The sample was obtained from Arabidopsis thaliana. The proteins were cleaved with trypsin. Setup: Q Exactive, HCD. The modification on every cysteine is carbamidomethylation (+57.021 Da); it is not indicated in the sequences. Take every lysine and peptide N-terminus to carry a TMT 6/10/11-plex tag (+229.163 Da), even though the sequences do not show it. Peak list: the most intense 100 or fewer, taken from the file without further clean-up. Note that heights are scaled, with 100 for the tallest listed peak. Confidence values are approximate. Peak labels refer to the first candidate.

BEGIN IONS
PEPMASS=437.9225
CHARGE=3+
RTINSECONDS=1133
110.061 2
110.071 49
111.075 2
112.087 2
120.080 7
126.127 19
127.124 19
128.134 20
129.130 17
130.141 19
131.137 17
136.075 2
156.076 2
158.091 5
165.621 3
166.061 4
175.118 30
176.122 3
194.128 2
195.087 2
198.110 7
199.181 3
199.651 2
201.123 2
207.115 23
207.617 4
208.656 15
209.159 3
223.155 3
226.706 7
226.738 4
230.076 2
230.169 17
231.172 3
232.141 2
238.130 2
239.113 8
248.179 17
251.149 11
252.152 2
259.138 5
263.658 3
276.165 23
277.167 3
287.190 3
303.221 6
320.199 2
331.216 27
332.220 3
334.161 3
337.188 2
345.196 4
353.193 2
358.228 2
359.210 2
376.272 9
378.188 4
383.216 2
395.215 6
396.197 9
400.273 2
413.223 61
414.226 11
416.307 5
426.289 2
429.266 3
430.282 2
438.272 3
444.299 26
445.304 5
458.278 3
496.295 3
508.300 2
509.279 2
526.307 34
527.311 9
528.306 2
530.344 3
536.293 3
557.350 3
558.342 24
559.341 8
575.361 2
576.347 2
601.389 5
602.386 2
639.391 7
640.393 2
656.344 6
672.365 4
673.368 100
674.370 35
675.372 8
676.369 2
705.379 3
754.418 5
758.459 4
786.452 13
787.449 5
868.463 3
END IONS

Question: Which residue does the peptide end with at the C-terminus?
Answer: R (arginine).

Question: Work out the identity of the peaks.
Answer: imm H 110.07; imm H isotope 111.08; imm R-NH3 112.09; tag reporter 126.13; tag reporter 127.12; tag reporter 128.13; tag reporter 129.13; tag reporter 130.14; tag reporter 131.14; y(1)-NH3 158.09; y(1) 175.12; y(1) isotope 176.12; y(3)-H2O++ 198.11; y(3)++ 207.12; y(3)++ isotope 207.62; int IH-CO 223.16; int ND 230.08; tag ion 230.17; tag ion isotope 231.17; int HT 239.11; int IH 251.15; int IH isotope 252.15; y(2)-NH3 259.14; y(4)++ 263.66; y(2) 276.17; y(2) isotope 277.17; a(1) 303.22; y(5)++ 320.20; b(1) 331.22; b(1) isotope 332.22; y(3)-H2O 395.22; y(3)-NH3 396.20; y(3) 413.22; y(3) isotope 414.23; a(2) 416.31; b(2)-H2O 426.29; b(2) 444.30; b(2) isotope 445.30; y(4)-H2O 508.30; y(4)-NH3 509.28; y(4) 526.31; y(4) isotope 527.31; y(4) 2nd isotope 528.31; a(3) 530.34; b(3) 558.34; b(3) isotope 559.34; y(5) 639.39; y(5) isotope 640.39; b(4)-NH3 656.34; b(4) 673.37; b(4) isotope 674.37; b(4) 2nd isotope 675.37; b(4) 3rd isotope 676.37; y(6) 754.42; a(5) 758.46; b(5) 786.45; b(5) isotope 787.45; y(7) 868.46

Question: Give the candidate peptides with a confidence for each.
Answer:
1) TINDLIHTR 0.99

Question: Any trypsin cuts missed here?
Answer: Zero missed sites.

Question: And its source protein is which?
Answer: Cysteine--tRNA ligase, chloroplastic/mitochondrial (SYCO, F4IPY2), residues 442 to 450; the same sequence is also encoded elsewhere (other genes: 1).

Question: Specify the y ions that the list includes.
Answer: y1, y2, y3, y4, y5, y6 and y7.